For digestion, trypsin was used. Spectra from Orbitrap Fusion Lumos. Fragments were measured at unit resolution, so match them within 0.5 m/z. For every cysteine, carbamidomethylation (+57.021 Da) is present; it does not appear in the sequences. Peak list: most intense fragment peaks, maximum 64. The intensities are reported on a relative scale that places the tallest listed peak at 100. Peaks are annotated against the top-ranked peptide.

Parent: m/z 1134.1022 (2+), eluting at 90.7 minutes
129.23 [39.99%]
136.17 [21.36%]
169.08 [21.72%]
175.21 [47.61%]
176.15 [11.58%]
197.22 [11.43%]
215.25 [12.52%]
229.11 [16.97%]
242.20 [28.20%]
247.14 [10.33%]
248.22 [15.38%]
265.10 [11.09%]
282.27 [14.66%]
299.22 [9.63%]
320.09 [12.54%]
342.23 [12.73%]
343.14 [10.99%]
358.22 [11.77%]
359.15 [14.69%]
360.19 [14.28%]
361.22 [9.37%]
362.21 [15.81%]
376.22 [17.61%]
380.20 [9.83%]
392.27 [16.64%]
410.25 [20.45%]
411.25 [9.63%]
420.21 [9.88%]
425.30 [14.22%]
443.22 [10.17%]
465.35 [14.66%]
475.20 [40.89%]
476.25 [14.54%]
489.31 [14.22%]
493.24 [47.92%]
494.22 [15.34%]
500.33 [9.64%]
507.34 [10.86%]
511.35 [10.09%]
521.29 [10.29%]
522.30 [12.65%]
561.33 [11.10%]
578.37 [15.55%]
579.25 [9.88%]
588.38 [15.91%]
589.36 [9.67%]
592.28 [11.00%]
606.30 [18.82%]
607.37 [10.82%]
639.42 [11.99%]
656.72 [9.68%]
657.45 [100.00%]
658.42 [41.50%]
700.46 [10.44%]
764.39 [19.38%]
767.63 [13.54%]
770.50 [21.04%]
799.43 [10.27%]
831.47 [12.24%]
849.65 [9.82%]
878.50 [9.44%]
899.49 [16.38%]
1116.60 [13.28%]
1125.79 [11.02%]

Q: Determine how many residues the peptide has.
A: Residue count: 20.

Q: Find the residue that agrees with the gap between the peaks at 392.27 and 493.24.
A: That is a gap of 100.97, so it matches threonine (T) (residue mass 101.05).

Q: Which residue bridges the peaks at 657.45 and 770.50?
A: The separation is 113.05, consistent with leucine or isoleucine (L/I) at residue mass 113.08.

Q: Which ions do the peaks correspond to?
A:
248.22 y2 +TK
376.22 y3 +Q
489.31 y4 +L
657.45 y6 +PA
770.50 y7 +I
767.63 y14++
229.11 b2 +LD
392.27 b3 +Y
493.24 b4 +T
606.30 b5 +L
831.47 b7 +KP
129.23 y1-H2O
358.22 y3-H2O
639.42 y6-H2O
475.20 b4-H2O
578.37 a5
136.17 imm(Y)
476.25 b4-H2O M+1
494.22 b4 M+1
658.42 y6 M+1

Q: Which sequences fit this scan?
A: LDYTLKPM(ox)DFSGIIPALQTK (99%)

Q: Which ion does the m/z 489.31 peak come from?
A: Ion: y4. m/z: 489.31. Corresponds to the last 4 residues (LQTK), charge 1+.